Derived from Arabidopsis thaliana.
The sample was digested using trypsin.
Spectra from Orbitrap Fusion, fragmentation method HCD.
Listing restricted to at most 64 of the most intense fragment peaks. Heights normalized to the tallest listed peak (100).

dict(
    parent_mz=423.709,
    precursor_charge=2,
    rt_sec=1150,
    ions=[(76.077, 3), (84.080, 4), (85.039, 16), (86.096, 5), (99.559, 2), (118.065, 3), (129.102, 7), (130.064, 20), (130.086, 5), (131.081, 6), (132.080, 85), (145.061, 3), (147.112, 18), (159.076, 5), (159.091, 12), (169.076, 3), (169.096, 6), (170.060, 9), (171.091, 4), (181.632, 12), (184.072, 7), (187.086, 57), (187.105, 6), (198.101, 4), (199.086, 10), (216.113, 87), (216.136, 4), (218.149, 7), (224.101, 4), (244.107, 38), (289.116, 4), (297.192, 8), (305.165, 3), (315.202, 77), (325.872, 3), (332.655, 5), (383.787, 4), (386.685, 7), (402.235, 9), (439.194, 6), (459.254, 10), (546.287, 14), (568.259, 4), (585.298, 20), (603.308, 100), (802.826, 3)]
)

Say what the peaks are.
147.112 = y1; 218.149 = y2; 315.202 = y3; 402.235 = y4; 459.254 = y5; 546.287 = y6; 603.308 = y7; 244.107 = b2; 129.102 = y1-H2O; 130.086 = y1-NH3; 297.192 = y3-H2O; 585.298 = y7-H2O; 386.685 = y8-NH3^2; 216.113 = a2; 145.061 = int(GS); 169.096 = int(PA); 289.116 = int(GSGS); 84.080 = imm K-NH3; 159.091 = imm W

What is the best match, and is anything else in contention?
GWGSGSPAK, probability 99%

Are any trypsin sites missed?
Missed cleavages: none.

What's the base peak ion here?
m/z: 603.308 | Ion: y7 | Description: the last 7 residues (GSGSPAK), charge 1+

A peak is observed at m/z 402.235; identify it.
m/z 402.235 is identified as y4, representing the last 4 residues (SPAK), charge 1+.